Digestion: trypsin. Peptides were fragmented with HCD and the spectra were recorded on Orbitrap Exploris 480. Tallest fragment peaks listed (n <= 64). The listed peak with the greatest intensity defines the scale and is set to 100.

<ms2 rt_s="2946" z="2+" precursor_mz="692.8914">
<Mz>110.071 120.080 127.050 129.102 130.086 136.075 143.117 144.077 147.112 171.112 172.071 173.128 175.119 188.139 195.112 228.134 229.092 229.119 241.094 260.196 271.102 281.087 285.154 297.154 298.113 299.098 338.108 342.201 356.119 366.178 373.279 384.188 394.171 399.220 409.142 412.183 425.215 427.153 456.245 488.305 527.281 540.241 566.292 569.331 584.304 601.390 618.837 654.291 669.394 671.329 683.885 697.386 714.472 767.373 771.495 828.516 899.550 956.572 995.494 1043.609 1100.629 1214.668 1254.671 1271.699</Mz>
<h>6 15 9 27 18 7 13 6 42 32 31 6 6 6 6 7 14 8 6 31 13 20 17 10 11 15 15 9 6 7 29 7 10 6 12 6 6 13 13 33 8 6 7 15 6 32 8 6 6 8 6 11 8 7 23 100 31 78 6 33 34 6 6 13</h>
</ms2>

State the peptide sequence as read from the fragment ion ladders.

Neutral mass 1383.768 Da (precursor m/z 692.8914, 2+).

y series, reading in from the C-terminus, initial value water plus a proton (19.018):
y1 147.112: +128.094 = K
y2 260.196: +113.084 = L/I
y3 373.279: +113.083 = L/I
y4 488.305: +115.026 = D
y5 601.390: +113.085 = L/I
y6 714.472: +113.082 = L/I
y7 771.495: +57.023 = G
y8 828.516: +57.021 = G
y9 899.550: +71.034 = A
y10 956.572: +57.022 = G
y11 1043.609: +87.037 = S
y12 1100.629: +57.020 = G
y13 1214.668: +114.039 = N
y14 1271.699: +57.031 = G
From the last y ion to the whole peptide (MH+): 113.08 = L/I

For the b series, read from the N-terminus and start from a proton (1.007):
b2 171.112: +170.105 = a gap, perhaps A + V, or G + L/I
b3 285.154: +114.042 = N

The peptide comes out as LGNGSGAGGILDLLK, calculated mass 1383.772 Da. These steps cannot tell L from I.

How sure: 0.99
What each peak is: [(147.112, "y1"), (260.196, "y2"), (373.279, "y3"), (488.305, "y4"), (601.390, "y5"), (714.472, "y6"), (771.495, "y7"), (828.516, "y8"), (899.550, "y9"), (956.572, "y10"), (1043.609, "y11"), (1100.629, "y12"), (1214.668, "y13"), (1271.699, "y14"), (171.112, "b2"), (285.154, "b3"), (129.102, "y1-H2O"), (130.086, "y1-NH3"), (1254.671, "y14-NH3"), (412.183, "b5-NH3"), (540.241, "b7-NH3"), (143.117, "a2"), (683.885, "p-H2O^2+"), (144.077, "int(GN-CO)"), (172.071, "int(GN)"), (228.134, "int(GGI)"), (229.092, "int(GNG)"), (229.119, "int(LD)"), (342.201, "int(ILD)"), (399.220, "int(GILD)")]